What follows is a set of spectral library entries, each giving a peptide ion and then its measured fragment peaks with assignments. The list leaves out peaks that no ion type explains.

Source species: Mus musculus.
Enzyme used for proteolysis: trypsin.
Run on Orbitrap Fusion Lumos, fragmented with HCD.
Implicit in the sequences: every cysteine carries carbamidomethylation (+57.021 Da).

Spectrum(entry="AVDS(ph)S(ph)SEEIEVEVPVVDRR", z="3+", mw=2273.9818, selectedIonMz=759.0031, peaks={166.113: (78, "y2++"), 171.113: (100, "b2"), 175.119: (85, "y1"), 286.140: (33, "b3"), 331.220: (97, "y2"), 371.224: (59, "y6++"), 420.756: (63, "y7++"), 534.812: (78, "y9++"), 599.330: (62, "y10++"), 655.877: (95, "y11++"), 656.377: (98, "y11++ isotope"), 711.385: (36, "y12-H2O++"), 720.397: (97, "y12++"), 724.409: (43, "y6-NH3"), 741.439: (60, "y6"), 784.920: (55, "y13++"), 785.418: (70, "y13++ isotope"), 828.435: (43, "y14++"), 828.933: (49, "y14++ isotope"), 862.938: (44, "y15-H3PO4++")})
Estimated probability: 90%
Lower-ranked matches: AVDS(ph)SS(ph)EEIEVEVPVVDRR, probability 5%

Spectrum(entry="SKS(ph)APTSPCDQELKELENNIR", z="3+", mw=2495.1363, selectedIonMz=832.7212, peaks={175.119: (31, "y1"), 198.124: (62, "b2-H2O"), 216.134: (76, "b2"), 356.194: (39, "b4-H3PO4"), 645.333: (30, "y5"), 758.415: (41, "y6"), 879.428: (100, "y14++"), 887.461: (77, "y7"), 922.945: (52, "y15++"), 1021.995: (80, "y17++"), 1057.505: (30, "y18++"), 1092.025: (31, "y19-H3PO4++"), 1257.670: (27, "y10"), 1757.850: (28, "y14")})
Estimated probability: 95%